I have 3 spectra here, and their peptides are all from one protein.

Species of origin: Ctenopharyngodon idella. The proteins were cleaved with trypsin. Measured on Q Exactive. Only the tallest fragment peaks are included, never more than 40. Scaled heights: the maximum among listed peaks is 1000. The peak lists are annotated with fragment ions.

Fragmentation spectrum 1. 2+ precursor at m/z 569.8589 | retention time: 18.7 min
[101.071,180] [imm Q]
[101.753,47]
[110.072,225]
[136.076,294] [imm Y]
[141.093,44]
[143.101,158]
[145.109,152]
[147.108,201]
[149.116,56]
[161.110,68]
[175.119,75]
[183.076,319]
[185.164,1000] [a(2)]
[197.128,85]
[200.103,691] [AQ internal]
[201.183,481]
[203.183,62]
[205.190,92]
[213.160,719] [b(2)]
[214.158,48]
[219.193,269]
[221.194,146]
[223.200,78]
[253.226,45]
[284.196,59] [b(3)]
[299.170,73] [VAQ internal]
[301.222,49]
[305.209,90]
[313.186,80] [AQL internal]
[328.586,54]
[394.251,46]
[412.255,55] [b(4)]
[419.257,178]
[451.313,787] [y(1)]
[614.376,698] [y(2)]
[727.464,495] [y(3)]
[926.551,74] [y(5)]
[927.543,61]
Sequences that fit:
  LVAQLYK(itraq8) (95%)

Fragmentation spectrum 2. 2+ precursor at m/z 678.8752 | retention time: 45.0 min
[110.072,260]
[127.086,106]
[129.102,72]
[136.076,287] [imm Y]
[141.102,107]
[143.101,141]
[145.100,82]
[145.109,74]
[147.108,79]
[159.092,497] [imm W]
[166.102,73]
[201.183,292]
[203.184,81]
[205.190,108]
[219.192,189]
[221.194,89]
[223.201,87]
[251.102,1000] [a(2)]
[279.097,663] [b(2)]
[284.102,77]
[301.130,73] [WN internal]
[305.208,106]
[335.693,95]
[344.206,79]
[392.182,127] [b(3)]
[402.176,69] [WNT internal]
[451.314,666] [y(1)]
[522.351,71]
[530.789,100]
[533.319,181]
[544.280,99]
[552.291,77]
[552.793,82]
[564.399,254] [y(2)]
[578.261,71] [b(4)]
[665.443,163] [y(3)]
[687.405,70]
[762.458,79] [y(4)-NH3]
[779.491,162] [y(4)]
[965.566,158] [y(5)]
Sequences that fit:
  DYIWNTLK(itraq8) (99%)

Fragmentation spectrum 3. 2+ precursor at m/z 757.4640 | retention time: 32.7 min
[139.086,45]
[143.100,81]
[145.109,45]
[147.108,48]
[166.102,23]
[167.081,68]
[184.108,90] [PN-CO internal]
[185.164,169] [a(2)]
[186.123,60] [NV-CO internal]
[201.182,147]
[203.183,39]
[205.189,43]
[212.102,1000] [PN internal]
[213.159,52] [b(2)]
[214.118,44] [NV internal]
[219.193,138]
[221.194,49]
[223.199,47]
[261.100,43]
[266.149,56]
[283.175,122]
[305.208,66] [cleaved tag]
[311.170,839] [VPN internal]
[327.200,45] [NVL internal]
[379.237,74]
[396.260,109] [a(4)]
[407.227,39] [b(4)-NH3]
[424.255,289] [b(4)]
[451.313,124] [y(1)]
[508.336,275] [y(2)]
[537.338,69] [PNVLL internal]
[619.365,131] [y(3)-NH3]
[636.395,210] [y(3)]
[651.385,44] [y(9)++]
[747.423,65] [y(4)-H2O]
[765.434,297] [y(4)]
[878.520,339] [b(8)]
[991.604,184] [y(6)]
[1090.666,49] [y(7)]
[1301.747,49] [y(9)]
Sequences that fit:
  IVPNVLLEQGK(itraq8) (99%)

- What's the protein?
  Citrate synthase (CS, I3RLL2).

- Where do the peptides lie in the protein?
  DYIWNTLK (241-248), LVAQLYK (287-293), IVPNVLLEQGK (294-304).

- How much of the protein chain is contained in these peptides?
  26 of 345 amino acid residues (8%).